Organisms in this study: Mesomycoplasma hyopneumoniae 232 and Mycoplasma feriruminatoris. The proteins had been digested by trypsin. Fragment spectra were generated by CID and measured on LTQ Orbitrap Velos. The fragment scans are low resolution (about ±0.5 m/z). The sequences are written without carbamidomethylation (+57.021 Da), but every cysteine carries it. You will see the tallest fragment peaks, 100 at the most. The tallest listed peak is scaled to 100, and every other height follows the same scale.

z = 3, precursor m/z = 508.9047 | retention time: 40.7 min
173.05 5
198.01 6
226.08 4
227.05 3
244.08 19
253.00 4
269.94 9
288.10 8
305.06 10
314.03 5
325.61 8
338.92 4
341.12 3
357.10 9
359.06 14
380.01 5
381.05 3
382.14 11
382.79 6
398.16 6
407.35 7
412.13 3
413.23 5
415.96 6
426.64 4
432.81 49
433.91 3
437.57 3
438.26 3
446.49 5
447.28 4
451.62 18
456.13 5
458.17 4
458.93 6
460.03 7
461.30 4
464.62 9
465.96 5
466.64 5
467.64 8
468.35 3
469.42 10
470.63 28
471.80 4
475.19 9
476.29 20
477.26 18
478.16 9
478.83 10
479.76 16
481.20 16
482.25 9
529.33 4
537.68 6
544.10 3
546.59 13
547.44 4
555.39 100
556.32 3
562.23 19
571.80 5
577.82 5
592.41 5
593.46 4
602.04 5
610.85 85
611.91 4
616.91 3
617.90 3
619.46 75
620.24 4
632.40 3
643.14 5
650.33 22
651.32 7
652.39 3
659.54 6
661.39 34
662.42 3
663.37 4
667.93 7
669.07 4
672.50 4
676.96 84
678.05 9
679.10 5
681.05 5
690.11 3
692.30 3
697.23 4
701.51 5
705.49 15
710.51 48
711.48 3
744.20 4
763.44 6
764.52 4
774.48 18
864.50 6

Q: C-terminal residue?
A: Lysine [K].

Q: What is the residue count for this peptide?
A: Residues: 13.

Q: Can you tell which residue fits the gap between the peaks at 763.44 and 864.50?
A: Difference 101.06, in line with threonine (T) (residue mass 101.05).

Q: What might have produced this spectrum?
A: DGDQNMTIYKPDK (confident)

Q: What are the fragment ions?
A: y9²⁺ = 555.39; y11²⁺ = 676.96; y10²⁺ = 619.46; y7²⁺ = 432.81; b6 = 661.39; y12³⁺ = 470.63; y5 = 650.33; y2-H2O or y4²⁺ = 244.08; y11³⁺ = 451.62; y12²⁺ = 705.49; y3 = 359.06; b3 = 288.10; y5 M+1 = 651.32; y6 = 763.44; y7 = 864.50; b2 = 173.05; b6 M+1 = 662.42

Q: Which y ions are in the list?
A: y3, y5, y6, y7, y9, y10, y11 and y12.

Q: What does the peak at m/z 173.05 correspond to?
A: Assignment for m/z 173.05: b2, i.e. the first 2 residues (DG), charge 1+.

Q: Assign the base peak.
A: The peak at m/z 555.39 comes from y9²⁺, that is, the last 9 residues (NMTIYKPDK), charge 2+.

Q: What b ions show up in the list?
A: b2, b3 and b6.